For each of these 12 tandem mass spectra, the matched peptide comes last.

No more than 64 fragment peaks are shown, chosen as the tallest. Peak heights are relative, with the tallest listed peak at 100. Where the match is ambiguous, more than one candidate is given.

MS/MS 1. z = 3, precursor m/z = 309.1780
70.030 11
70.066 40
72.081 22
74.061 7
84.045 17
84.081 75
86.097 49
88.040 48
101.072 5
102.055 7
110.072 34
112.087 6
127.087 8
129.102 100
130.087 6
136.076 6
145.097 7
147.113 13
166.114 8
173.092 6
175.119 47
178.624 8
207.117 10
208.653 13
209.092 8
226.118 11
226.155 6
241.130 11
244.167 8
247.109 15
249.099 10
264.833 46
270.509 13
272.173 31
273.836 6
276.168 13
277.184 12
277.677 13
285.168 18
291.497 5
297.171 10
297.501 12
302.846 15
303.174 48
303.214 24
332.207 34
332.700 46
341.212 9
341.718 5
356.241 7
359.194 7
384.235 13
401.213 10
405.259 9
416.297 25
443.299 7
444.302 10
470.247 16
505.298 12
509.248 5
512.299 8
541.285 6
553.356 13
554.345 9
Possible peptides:
#1 RQVAGHTR isolated at M+1 (90%)
#2 ENKPGKPR (5%)
Share of listed intensity explained: 20%
Marked peaks, assuming the first: 72.081 imm(V) | 74.061 imm(T) | 84.045 imm(Q-NH3) | 101.072 imm(Q) | 110.072 imm(H) | 112.087 imm(R-NH3) | 175.119 y1 | 207.117 y3++ | 276.168 y2 | 285.168 b2 | 356.241 a3 | 384.235 b3 | 470.247 y4 | 512.299 b5 | 541.285 y5

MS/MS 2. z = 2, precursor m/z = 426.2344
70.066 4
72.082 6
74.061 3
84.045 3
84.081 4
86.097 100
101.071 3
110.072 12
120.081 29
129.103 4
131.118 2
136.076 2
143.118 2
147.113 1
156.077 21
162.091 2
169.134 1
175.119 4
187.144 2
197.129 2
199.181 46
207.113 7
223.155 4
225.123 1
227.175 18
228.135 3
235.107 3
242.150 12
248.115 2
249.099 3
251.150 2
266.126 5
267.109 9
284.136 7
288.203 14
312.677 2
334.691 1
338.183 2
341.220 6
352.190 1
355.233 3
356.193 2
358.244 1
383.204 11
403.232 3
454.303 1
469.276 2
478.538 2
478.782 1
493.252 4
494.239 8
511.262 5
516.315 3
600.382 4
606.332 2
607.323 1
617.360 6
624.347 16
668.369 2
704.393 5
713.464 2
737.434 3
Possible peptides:
#1 FSTIDLR (99%)
Share of listed intensity explained: 40%
Marked peaks: 74.061 imm(T) | 86.097 imm(L/I) | 120.081 imm(F) | 175.119 y1 | 207.113 a2 | 235.107 b2 | 288.203 y2 | 403.232 y3 | 516.315 y4 | 617.360 y5 | 704.393 y6

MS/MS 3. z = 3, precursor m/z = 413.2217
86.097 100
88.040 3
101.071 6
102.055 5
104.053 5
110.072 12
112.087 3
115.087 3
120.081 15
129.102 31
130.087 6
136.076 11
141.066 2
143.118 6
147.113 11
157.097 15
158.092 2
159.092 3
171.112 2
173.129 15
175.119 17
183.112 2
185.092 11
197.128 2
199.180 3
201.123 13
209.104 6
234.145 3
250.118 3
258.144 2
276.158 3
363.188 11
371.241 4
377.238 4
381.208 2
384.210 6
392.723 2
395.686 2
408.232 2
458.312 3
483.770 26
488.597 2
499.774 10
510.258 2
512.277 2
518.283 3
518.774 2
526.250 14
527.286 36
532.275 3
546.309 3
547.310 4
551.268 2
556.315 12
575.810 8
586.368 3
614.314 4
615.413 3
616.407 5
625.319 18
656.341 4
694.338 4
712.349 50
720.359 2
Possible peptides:
#1 SPSPRPNMPVR (99%)
Share of listed intensity explained: 24%
Marked peaks: 104.053 imm(M) | 112.087 imm(R-NH3) | 157.097 a2 | 158.092 y1-NH3 | 175.119 y1 | 185.092 b2 | 371.241 y3 | 384.210 y10+++ | 483.770 y8++ | 518.283 y9-H2O++ | 518.774 y9-NH3++ | 527.286 y9++ | 532.275 b10++ | 575.810 y10++

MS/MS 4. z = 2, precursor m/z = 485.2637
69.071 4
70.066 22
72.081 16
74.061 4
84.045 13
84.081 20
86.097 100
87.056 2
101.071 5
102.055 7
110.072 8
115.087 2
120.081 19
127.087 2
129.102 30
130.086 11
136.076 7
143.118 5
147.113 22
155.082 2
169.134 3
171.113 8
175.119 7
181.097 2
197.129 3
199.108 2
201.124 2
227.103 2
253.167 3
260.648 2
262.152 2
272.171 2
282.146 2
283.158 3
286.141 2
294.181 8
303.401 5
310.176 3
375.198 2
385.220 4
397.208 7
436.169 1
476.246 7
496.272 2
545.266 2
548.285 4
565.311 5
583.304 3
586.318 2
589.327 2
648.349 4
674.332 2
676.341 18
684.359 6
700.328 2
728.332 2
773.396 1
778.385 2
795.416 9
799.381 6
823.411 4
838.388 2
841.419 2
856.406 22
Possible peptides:
#1 LRDYQFK (98%)
Share of listed intensity explained: 59%
Marked peaks: 84.045 imm(Q-NH3) | 84.081 imm(K-NH3) | 86.097 imm(L/I) | 101.071 imm(Q) | 120.081 imm(F) | 129.102 y1-H2O | 130.086 y1-NH3 | 136.076 imm(Y) | 147.113 y1 | 253.167 b2-NH3 | 294.181 y2 | 385.220 b3 | 548.285 b4 | 648.349 a5 | 676.341 b5 | 700.328 y5 | 795.416 a6 | 823.411 b6

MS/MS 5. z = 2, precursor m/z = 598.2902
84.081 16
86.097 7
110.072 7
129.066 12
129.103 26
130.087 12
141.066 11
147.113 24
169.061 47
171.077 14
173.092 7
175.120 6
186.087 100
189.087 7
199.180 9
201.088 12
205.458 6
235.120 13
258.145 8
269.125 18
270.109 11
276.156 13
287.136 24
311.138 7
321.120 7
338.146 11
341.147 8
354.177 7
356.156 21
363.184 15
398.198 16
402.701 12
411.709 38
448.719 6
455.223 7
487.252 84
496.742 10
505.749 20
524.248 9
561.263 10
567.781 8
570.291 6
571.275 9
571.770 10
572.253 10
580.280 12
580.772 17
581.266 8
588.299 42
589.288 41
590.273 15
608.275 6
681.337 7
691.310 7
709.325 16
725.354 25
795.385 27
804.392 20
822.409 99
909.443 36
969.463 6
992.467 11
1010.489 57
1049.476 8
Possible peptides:
#1 GQTSPHTPNEK (99%)
Share of listed intensity explained: 81%
Marked peaks: 84.081 imm(K-NH3) | 110.072 imm(H) | 129.103 y1-H2O | 130.087 y1-NH3 | 147.113 y1 | 169.061 b2-NH3 | 171.077 int. TS-H2O | 186.087 b2 | 189.087 int. TS | 235.120 int. PH | 258.145 y2-H2O | 269.125 b3-H2O | 270.109 b3-NH3 | 276.156 y2 | 287.136 b3 | 341.147 int. PNE | 354.177 y6-H2O++ | 356.156 b4-H2O | 363.184 y6++ | 402.701 y7-H2O++ | 411.709 y7++ | 455.223 y8++ | 487.252 y4 | 496.742 y9-H2O++ | 505.749 y9++ | 561.263 y10-NH3++ | 570.291 y5-H2O | 571.275 y5-NH3 | 580.280 a6 | 588.299 y5 | 589.288 prec-H2O++ | 590.273 b6-H2O | 608.275 b6 | 681.337 a7 | 691.310 b7-H2O | 709.325 b7 | 725.354 y6 | 804.392 y7-H2O | 822.409 y7 | 909.443 y8 | 1010.489 y9 | 1049.476 b10

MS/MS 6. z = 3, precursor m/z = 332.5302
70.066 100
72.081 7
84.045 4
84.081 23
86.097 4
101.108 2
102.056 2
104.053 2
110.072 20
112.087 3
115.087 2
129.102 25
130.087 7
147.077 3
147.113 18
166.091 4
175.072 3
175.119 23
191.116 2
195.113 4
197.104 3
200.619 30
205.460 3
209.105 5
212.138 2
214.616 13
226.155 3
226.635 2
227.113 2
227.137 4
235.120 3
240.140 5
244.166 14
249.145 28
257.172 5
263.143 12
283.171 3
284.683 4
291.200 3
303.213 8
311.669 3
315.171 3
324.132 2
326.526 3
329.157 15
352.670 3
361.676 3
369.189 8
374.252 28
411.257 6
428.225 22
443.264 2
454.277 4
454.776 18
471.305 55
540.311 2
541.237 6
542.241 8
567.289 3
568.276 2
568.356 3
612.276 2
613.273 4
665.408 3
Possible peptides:
#1 SSRPPPAKR (99%)
Share of listed intensity explained: 56%
Marked peaks: 70.066 imm(P) | 84.081 imm(K-NH3) | 101.108 imm(K) | 112.087 imm(R-NH3) | 147.077 a2 | 166.091 b3++ | 175.072 b2 | 175.119 y1 | 195.113 int. PP | 214.616 b4++ | 263.143 b5++ | 284.683 y5++ | 303.213 y2 | 311.669 b6++ | 326.526 prec-H2O+++ | 374.252 y3 | 411.257 y7++ | 428.225 b4 | 454.277 y4-NH3 | 454.776 y8++ | 471.305 y4 | 568.356 y5 | 665.408 y6

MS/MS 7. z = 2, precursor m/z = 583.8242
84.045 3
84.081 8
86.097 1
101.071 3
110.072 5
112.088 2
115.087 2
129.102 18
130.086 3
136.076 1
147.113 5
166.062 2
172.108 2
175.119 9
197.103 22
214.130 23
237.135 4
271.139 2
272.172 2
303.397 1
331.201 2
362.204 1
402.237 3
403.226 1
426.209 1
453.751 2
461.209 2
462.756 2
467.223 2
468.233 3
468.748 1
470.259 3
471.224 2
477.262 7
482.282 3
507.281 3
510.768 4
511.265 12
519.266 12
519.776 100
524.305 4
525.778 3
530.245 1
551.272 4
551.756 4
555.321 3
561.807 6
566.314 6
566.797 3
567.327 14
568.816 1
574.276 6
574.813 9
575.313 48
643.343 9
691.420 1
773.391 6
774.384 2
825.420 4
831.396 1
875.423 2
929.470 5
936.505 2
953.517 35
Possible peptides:
#1 GRPGRPPSTNK (98%)
Share of listed intensity explained: 44%
Marked peaks: 84.081 imm(K-NH3) | 112.088 imm(R-NH3) | 129.102 y1-H2O | 130.086 y1-NH3 | 147.113 y1 | 197.103 b2-NH3 | 214.130 b2 | 362.204 y3 | 403.226 b8++ | 453.751 b9++ | 468.748 y9-NH3++ | 477.262 y9++ | 507.281 b5-NH3 | 510.768 b10++ | 524.305 b5 | 574.813 prec-H2O++ | 575.313 prec-NH3++ | 643.343 y6 | 953.517 y9

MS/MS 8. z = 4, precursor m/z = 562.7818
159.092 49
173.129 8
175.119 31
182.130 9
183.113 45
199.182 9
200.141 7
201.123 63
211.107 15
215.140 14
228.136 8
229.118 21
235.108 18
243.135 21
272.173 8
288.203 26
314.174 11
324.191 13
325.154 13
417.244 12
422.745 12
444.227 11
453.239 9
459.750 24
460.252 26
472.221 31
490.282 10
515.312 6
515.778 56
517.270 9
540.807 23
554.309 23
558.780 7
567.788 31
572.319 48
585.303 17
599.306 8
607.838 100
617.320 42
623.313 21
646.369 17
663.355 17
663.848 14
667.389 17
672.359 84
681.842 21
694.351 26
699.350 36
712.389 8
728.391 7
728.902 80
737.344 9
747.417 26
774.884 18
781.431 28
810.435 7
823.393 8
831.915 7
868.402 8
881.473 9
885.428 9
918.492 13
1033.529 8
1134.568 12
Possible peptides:
#1 [Gln->pyro-Glu]-QVDFLNWEVTDHNLHELR (90%)
Share of listed intensity explained: 34%
Marked peaks: 159.092 imm(W) | 175.119 y1 | 183.113 a2 | 211.107 b2 | 288.203 y2 | 417.244 y3 | 459.750 y7++ | 460.252 y7++ M+1 | 517.270 y8++ | 554.309 y4 | 558.780 y9-H2O++ | 567.788 y9++ | 617.320 y10++ | 667.389 y5 | 681.842 y11++ | 774.884 y12++ | 781.431 y6 | 823.393 y13-NH3++ | 831.915 y13++ | 868.402 b7-H2O | 918.492 y7 | 1033.529 y8 | 1134.568 y9

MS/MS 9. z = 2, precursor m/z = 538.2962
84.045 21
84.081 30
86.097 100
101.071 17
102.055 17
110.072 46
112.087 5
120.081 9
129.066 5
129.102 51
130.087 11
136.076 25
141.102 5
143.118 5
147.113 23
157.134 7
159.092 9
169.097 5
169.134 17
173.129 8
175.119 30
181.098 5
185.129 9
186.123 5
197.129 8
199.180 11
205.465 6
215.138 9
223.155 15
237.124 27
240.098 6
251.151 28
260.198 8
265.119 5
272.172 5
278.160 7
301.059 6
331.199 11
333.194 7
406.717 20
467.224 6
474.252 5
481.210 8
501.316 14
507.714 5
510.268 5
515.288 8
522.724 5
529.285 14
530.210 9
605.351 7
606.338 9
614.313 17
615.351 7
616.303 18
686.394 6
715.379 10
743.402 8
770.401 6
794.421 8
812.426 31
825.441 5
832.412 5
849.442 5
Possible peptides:
#1 HLQNLHWK (98%)
Share of listed intensity explained: 46%
Marked peaks: 84.045 imm(Q-NH3) | 84.081 imm(K-NH3) | 86.097 imm(L/I) | 101.071 imm(Q) | 110.072 imm(H) | 129.102 y1-H2O | 130.087 y1-NH3 | 147.113 y1 | 159.092 imm(W) | 223.155 a2 | 251.151 b2 | 333.194 y2 | 529.285 prec-H2O++ | 606.338 b5 | 743.402 b6 | 825.441 y6

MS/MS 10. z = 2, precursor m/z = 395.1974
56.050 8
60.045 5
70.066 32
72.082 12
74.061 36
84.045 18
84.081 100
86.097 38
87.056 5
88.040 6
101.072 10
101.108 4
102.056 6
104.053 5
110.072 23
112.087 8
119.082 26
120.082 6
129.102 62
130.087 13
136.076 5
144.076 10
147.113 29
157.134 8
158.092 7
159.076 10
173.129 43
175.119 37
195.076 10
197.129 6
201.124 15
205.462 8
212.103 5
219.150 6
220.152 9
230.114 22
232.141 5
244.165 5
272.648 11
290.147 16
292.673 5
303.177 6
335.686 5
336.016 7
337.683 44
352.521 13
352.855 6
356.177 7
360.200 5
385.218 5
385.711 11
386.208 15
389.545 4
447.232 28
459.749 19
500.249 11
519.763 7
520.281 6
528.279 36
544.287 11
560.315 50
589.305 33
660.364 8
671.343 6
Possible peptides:
#1 SAPSSQGR (90%)
Share of listed intensity explained: 16%
Marked peaks: 60.045 a1 | 70.066 imm(P) | 84.045 imm(Q-NH3) | 101.072 imm(Q) | 112.087 imm(R-NH3) | 158.092 y1-NH3 | 159.076 b2 | 175.119 y1 | 232.141 y2 | 360.200 y3 | 447.232 y4

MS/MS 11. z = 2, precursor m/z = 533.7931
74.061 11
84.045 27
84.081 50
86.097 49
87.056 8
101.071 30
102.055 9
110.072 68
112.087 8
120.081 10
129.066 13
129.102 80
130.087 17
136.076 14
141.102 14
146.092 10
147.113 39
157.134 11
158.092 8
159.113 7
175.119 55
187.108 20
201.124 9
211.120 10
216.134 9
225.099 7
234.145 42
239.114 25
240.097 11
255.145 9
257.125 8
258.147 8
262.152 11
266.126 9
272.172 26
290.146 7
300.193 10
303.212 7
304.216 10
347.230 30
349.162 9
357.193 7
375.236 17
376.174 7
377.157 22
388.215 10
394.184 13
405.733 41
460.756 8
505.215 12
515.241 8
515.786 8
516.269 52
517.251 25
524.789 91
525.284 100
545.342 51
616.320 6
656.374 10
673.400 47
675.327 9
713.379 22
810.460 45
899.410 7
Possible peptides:
#1 QQHQGILSR (99%)
Share of listed intensity explained: 55%
Marked peaks: 84.045 imm(Q-NH3) | 86.097 imm(L/I) | 101.071 a1 | 110.072 imm(H) | 112.087 imm(R-NH3) | 158.092 y1-NH3 | 175.119 y1 | 201.124 int. LS | 239.114 b2-H2O | 240.097 b2-NH3 | 257.125 b2 | 262.152 y2 | 266.126 int. QH | 375.236 y3 | 376.174 b3-H2O | 377.157 b3-NH3 | 394.184 b3 | 405.733 y7++ | 460.756 y8-H2O++ | 505.215 b4-NH3 | 524.789 prec-H2O++ | 525.284 prec-NH3++ | 545.342 y5 | 656.374 y6-NH3 | 673.400 y6 | 675.327 b6-NH3 | 810.460 y7

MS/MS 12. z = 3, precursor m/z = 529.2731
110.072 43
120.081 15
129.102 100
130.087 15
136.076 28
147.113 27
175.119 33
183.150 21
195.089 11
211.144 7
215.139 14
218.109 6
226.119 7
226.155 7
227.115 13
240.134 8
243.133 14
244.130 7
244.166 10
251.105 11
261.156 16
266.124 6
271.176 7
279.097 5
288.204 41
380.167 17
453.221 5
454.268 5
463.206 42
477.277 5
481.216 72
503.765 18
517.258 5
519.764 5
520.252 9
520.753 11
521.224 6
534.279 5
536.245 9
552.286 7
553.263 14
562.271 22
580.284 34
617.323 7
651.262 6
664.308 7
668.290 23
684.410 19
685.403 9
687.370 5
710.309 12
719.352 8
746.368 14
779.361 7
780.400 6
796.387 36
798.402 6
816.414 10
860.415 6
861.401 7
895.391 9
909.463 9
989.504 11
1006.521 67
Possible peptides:
#1 HGANTVPIKDYENK (99%)
Share of listed intensity explained: 67%
Marked peaks: 110.072 imm(H) | 129.102 y1-H2O | 130.087 y1-NH3 | 136.076 imm(Y) | 147.113 y1 | 183.150 int. PI-CO | 195.089 b2 | 211.144 int. PI | 244.130 y2-NH3 | 251.105 int. DY-CO | 261.156 y2 | 266.124 b3 | 279.097 int. DY | 380.167 b4 | 453.221 a5 | 454.268 int. PIKD | 463.206 b5-H2O | 481.216 b5 | 503.765 y8++ | 552.286 a6 | 553.263 y4 | 562.271 b6-H2O | 580.284 b6 | 651.262 y5-NH3 | 668.290 y5 | 746.368 int. PIKDYE | 779.361 y6-NH3 | 796.387 y6 | 909.463 y7 | 989.504 y8-NH3 | 1006.521 y8

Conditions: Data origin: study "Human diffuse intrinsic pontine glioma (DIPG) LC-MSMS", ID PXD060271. Taxon: Homo sapiens. Whole cell lysates pulled down with anti-Flag affinity gel; eluates run on SDS-PAGE, Coomassie-stained, all bands excised and in-gel digested; LC-MS/MS on Q Exactive HF; proteins searched against human UniProt at 1% FDR. Digestion was done with trypsin. The peptide ions were fragmented by HCD; the mass spectrometer was Q Exactive HF.